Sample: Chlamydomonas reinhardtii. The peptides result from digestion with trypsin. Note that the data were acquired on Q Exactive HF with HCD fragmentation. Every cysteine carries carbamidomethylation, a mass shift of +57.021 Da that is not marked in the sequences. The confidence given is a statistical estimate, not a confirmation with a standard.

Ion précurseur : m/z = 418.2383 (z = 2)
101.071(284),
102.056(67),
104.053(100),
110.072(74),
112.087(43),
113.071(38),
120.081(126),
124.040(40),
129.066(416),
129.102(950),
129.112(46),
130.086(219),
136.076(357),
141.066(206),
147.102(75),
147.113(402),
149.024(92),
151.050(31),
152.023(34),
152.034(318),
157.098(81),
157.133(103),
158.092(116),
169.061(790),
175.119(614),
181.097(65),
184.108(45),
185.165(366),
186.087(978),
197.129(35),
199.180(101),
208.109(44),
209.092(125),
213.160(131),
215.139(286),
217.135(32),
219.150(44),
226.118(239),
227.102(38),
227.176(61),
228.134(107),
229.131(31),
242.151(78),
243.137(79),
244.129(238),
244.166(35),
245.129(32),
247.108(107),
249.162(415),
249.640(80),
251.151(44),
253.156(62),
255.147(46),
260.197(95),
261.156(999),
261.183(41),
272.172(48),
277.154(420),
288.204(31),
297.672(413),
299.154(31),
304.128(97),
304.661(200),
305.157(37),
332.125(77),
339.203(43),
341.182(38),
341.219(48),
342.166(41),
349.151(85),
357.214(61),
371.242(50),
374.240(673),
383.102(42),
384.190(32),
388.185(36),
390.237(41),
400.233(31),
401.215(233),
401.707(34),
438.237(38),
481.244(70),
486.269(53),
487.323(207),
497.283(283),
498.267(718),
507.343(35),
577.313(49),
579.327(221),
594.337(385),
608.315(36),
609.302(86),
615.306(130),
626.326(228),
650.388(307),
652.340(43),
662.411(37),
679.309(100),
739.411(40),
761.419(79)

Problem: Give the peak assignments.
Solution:
147.113 → y_1+ +K
261.156 → y_2+ +N
374.240 → y_3+ +I
487.323 → y_4+ +I
244.166 → y_4++
650.388 → y_5+ +Y
186.087 → b_2+ +GQ
349.151 → b_3+ +Y
129.102 → y_1-H2O+
130.086 → y_1-NH3+
244.129 → y_2-NH3+
357.214 → y_3-NH3+
761.419 → y_6-NH3+
169.061 → b_2-NH3+
332.125 → b_3-NH3+
158.092 → a_2+
341.219 → IIN internal
390.237 → YII internal
101.071 → Q immonium
136.076 → Y immonium

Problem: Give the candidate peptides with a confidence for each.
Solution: GQYIINK
Est. probability: 95%

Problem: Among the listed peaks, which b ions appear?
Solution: b2 and b3.

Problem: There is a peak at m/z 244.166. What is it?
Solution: m/z 244.166 = y_4++; the last 4 residues (IINK), charge 2+.